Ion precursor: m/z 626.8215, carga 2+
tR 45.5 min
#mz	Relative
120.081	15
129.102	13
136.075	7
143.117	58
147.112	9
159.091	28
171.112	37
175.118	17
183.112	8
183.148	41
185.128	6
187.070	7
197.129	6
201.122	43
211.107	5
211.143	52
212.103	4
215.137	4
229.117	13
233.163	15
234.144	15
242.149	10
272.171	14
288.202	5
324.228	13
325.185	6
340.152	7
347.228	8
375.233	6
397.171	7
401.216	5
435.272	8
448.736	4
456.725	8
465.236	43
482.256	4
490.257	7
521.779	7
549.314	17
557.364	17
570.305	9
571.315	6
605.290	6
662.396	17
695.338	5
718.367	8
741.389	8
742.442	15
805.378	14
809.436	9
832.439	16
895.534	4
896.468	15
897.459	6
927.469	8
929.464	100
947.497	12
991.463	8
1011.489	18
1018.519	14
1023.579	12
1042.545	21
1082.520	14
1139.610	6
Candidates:
1. GLADSM(ox)INFLR, 99%
Bonds covered: 9 of 10
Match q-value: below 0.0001
Protein match: Protein simr-1 (simr-1, O01477)
Protein positions: 632-642
Taxon: Caenorhabditis elegans
Observed mass: 1251.628 Da
Order not shown by the fragments: G1-L2
Peak labels: {"120.08": "imm(F)", "143.12": "a2+", "171.11": "b2+", "175.12": "y1+", "242.15": "b3+", "288.20": "y2+", "435.27": "y3+", "448.74": "y7++", "549.31": "y4+", "662.40": "y5+", "809.44": "y6+", "896.47": "y7+", "947.50": "y8-CH4SO+", "1011.49": "y8+", "1082.52": "y9+"}

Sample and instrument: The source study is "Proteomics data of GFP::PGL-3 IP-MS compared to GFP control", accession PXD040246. Sample organism: Caenorhabditis elegans. Conditions of this sample: material: embryos; treatment: heat stress (26 °C); extract: GFP-Trap immunoprecipitation. Cleavage enzyme: trypsin. The fragmentation method was HCD, and the measurements were made on Orbitrap Exploris 480.